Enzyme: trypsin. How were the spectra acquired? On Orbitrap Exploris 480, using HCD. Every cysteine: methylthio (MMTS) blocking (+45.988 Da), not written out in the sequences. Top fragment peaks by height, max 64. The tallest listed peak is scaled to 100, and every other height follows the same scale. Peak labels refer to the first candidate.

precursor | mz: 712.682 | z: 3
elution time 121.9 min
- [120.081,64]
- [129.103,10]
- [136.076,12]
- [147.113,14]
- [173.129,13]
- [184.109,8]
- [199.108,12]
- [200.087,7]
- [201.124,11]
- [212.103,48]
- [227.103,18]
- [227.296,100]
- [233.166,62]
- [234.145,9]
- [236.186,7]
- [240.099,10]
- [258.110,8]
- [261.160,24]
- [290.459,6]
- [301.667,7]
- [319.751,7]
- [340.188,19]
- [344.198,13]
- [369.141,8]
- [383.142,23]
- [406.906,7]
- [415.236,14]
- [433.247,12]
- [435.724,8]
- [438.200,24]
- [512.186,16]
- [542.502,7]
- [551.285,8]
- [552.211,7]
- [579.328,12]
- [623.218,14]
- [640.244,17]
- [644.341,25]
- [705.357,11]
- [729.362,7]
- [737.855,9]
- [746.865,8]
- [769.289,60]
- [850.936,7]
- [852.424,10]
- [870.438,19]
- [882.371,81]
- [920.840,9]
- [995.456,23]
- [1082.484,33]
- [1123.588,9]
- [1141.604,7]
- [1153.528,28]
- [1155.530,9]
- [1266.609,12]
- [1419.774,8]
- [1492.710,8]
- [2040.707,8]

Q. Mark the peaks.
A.
  147.11 y1 +K
  234.15 y2 +S
  383.14 y3 +C
  512.19 y4 +E
  640.24 y5 +Q
  769.29 y6 +E
  882.37 y7 +I
  995.46 y8 +L
  1082.48 y9 +S
  1153.53 y10 +A
  1266.61 y11 +L
  1492.71 y13 +PE
  261.16 b2 +FL
  433.25 b4 +TA
  644.34 b6 +PN
  870.44 b8 +PE
  129.10 y1-H2O
  623.22 y5-NH3
  737.86 y13-H2O++
  344.20 b3-H2O
  415.24 b4-H2O
  852.42 b8-H2O
  1123.59 b11-H2O
  233.17 a2
  173.13 internal SL-CO
  184.11 internal PN-CO
  199.11 internal PE-CO
  201.12 internal SL
  212.10 internal PN
  227.10 internal PE
  240.10 internal EQ-H2O
  258.11 internal EQ
  340.19 internal PEL
  438.20 internal PNPE
  551.29 internal PNPEL
  120.08 imm. F

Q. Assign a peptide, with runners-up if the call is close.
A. FLTAPNPELASLIEQECSK (99%)

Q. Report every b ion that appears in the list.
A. b2, b4, b6 and b8.